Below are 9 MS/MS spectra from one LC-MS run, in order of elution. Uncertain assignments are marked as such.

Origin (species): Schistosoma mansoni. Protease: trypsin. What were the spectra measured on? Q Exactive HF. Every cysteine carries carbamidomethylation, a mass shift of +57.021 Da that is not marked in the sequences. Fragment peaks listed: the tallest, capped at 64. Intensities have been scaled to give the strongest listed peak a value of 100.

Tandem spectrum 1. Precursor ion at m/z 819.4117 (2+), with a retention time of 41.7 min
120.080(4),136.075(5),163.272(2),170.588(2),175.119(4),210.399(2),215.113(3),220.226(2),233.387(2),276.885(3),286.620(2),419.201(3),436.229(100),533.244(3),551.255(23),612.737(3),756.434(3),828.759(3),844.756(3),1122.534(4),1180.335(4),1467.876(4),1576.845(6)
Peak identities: no assignments
Candidate peptides: unassigned

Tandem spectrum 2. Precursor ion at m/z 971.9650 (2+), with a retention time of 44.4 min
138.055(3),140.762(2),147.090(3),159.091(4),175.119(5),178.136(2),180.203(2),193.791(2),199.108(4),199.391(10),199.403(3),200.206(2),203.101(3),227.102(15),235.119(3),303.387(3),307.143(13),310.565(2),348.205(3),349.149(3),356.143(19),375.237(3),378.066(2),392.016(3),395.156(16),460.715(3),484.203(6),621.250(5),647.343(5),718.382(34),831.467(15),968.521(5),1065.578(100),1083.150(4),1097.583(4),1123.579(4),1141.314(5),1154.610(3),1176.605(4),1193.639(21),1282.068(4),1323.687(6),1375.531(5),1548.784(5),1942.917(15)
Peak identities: 175.119 y1+ +R, 375.237 y3+ +LS, 647.343 y6+ +SAN, 718.382 y7+ +A, 831.467 y8+ +L, 968.521 y9+ +H, 1065.578 y10+ +P, 1193.639 y11+ +Q, 1548.784 y14+ +PEE, 395.156 b4+, 621.250 b6+ +PE, 1176.605 y11-NH3+, 1942.917 prec+, 199.108 internal-PE-CO, 227.102 internal-PE, 235.119 internal-PH, 348.205 internal-PHL, 356.143 internal-PEE, 484.203 internal-PEEQ
Candidate peptides: {"[-17.0265]-QPADPEEQPHLASANLSR": "99%"}
Modifications: cyclisation to pyroglutamate on the N-terminus | Calculated mass: 1941.9181 Da | Precursor error: -1.3 ppm | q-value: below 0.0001 | Order not fixed by the main ion series: Q1-D4, P5-E6, S13-N15, L16-S17

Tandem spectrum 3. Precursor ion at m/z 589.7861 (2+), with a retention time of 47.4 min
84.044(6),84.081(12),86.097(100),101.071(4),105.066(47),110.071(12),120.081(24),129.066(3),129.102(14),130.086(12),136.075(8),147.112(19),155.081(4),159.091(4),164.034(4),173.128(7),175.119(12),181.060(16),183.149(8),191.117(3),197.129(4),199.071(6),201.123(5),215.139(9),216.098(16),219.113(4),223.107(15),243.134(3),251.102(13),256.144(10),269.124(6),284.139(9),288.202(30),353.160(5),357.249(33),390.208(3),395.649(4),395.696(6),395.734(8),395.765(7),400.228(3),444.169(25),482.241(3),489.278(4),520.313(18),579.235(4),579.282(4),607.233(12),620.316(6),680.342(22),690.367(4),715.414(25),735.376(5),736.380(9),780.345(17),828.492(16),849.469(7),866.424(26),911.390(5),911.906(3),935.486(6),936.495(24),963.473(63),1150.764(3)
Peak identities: 147.112 y1+ +K, 357.249 y3+ +PI, 520.313 y4+ +Y, 680.342 y5+ +C, 866.424 y6+ +W, 963.473 y7+ +P, 482.241 y7++, 216.098 b2+ +SQ, 129.102 y1-H2O+, 130.086 y1-NH3+, 199.071 b2-NH3+, 444.169 internal-PWC, 607.233 internal-PWCY, 84.044 Imm-Q-NH3, 84.081 Imm-K-NH3, 86.097 Imm-L/I, 101.071 Imm-Q, 136.075 Imm-Y, 159.091 Imm-W
Candidate peptides: {"SQPWCYPIK": "99%"}
Modifications: only the fixed ones | Calculated mass: 1177.5590 Da | Precursor error: -1.2 ppm | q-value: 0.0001 | Order not fixed by the main ion series: S1-Q2, P7-I8

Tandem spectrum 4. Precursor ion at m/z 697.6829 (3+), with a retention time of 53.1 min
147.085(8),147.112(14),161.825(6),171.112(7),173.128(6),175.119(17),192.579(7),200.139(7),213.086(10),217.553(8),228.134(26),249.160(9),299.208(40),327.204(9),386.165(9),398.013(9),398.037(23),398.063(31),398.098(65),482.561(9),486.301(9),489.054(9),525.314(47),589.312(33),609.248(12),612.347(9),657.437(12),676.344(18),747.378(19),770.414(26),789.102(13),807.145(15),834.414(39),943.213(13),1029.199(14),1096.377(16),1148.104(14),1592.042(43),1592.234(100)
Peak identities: 175.119 y1+ +R, 589.312 y5+, 676.344 y6+ +S, 747.378 y7+ +A, 834.414 y8+ +S, 171.112 b2+ +LG, 228.134 b3+ +G, 327.204 b4+ +V, 525.314 y5-CH4SO+, 612.347 y6-CH4SO+, 770.414 y8-CH4SO+, 200.139 a3+, 299.208 a4+
Candidate peptides: {"LGGVIDGLSTNTESASPVM[+15.9949]AR": "90%"}
Modifications: oxidation on M19 | Calculated mass: 2090.0314 Da | Precursor error: -2.2 ppm | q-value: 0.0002 | Order not fixed by the main ion series: L1-G2, I5-E13, P17-A20

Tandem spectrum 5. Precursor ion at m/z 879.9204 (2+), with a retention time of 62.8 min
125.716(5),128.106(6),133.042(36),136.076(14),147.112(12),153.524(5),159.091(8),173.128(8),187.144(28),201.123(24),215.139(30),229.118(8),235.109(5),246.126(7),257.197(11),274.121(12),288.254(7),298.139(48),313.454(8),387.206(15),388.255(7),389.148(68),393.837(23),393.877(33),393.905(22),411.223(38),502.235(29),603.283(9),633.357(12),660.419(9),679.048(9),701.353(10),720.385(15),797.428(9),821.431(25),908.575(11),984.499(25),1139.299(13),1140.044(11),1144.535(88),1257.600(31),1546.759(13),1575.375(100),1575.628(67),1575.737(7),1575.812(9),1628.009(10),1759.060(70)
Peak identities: 147.112 y1+ +K, 388.255 y4+ +GLA, 633.357 y7+ +GST, 720.385 y8+ +S, 821.431 y9+ +T, 411.223 y9++, 984.499 y10+ +Y, 1144.535 y11+ +C, 1257.600 y12+ +I, 229.118 b2+ +DL, 389.148 b3+ +C, 502.235 b4+ +L, 201.123 a2+, 387.206 internal-LCL, 133.042 Imm-C(cam), 136.076 Imm-Y
Candidate peptides: {"DLCLICYTSGSTGLAK": "99%"}
Modifications: only the fixed ones | Calculated mass: 1757.8328 Da | Precursor error: -3.7 ppm | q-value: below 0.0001 | Order not fixed by the main ion series: D1-L2, G10-T12, G13-A15

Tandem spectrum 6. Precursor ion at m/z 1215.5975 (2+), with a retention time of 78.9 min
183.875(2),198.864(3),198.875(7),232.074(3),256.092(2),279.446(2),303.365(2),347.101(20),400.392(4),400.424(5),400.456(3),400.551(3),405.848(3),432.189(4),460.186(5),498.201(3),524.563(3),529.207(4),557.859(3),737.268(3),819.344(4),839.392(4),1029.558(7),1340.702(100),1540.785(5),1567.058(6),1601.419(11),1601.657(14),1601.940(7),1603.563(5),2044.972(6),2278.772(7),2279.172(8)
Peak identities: 1029.558 y9+, 1340.702 y12+ +PVD, 232.074 b2+ +AC, 347.101 b3+ +D, 460.186 b4+ +I, 432.189 a4+
Candidate peptides: {"ACDILEGMSIPVDLGNNEELIK": "60%"}

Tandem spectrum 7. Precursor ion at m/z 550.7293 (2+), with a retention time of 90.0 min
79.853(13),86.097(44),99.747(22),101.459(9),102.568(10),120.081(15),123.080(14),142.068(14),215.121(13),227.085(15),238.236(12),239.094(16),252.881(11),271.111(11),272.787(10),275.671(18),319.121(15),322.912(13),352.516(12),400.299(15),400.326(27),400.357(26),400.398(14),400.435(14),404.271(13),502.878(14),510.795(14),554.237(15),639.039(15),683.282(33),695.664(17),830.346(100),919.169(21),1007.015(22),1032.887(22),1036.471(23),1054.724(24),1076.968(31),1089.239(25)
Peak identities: no assignments
Candidate peptides: unknown

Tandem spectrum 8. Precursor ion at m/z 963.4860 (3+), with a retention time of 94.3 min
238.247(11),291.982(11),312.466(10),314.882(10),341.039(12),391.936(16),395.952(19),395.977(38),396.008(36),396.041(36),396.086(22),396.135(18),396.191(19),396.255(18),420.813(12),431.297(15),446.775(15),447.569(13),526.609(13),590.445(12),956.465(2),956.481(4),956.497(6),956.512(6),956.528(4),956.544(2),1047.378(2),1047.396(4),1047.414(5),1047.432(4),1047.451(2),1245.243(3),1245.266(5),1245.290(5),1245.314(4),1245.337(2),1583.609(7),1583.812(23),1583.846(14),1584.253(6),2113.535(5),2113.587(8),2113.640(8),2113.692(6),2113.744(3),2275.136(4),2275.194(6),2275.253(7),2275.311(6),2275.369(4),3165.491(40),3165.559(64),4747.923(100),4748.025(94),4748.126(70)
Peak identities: no assignments
Candidate peptides: no reliable match

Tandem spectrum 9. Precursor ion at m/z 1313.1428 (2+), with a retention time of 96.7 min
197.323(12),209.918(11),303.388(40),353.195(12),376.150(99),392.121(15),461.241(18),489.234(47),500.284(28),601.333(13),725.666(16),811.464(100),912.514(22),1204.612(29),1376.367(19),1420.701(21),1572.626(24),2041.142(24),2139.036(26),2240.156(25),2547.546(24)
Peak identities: 500.284 y4+, 601.333 y5+ +T, 811.464 y7+ +PI, 912.514 y8+ +T, 1204.612 y10+ +YE, 1420.701 y12+ +TD, 2139.036 y18+, 376.150 internal-PYD, 489.234 internal-IPYD
Candidate peptides: {"[-17.0265]-QVYIPYDLMVTDYETPITPEVR": "90%"}
Modifications: cyclisation to pyroglutamate on the N-terminus | Calculated mass: 2624.2720 Da | Precursor error: -0.4 ppm | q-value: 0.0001 | Order not fixed by the main ion series: Q1-I4, P5-V10, T11-D12, Y13-E14, P16-I17, P19-R22